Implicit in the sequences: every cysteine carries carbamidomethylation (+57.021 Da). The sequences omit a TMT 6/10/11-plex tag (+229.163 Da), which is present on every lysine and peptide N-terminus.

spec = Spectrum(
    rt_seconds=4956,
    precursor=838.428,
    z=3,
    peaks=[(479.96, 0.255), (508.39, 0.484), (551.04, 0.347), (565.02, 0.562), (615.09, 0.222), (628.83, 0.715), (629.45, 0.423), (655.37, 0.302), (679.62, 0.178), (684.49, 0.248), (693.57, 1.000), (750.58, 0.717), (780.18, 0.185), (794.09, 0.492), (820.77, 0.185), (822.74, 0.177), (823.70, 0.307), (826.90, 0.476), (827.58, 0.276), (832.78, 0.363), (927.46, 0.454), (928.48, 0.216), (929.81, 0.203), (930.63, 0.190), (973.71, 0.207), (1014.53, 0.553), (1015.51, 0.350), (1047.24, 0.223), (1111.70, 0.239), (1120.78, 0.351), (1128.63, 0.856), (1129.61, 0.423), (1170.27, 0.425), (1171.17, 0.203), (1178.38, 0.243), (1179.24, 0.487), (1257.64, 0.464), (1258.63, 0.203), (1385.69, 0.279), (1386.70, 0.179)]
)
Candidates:
1. RTQSQQGLQENSSGQSFFVR - firm
PTMs: only the fixed ones; Monoisotopic mass: 2512.2622 Da; Intensity explained: 69%; Residues whose order the peaks leave open: R1-Q6, E10-N11, S13-Q15
Interpreted peaks:
b_6^2 479.96
b_7^2 508.39
y_10^2 or b_8^2 565.02
b_9^2 628.83
y_11^2 629.45
y_5 655.37
b_10^2 or y_12^2 693.57
b_11^2 750.58
b_12^2 794.09
precursor-H2O^3 832.78
y_8 927.46
y_8 M+1 928.48
b_15^2 929.81
b_16^2 973.71
y_9 1014.53
b_17^2 1047.24
b_18-H2O^2 or b_8-NH3 1111.70
b_18^2 1120.78
b_8 or y_10 1128.63
b_19^2 1170.27
y_11 1257.64
y_11 M+1 1258.63
y_12 1385.69
y_12 M+1 1386.70

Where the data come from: The material is from Homo sapiens. Reduction with DTT, chloroacetamide alkylation, trypsin digestion, C18 desalting, TMT10plex labeling, pooled, high-pH reversed-phase fractionation into 8 fractions; nano-LC C18 50 cm, Orbitrap Fusion, multinotch SPS-MS3 quantitation. The digestion used trypsin. The peptide ions were fragmented by CID; the mass spectrometer was Orbitrap Fusion. Expect fragment mass errors of up to 0.5 m/z.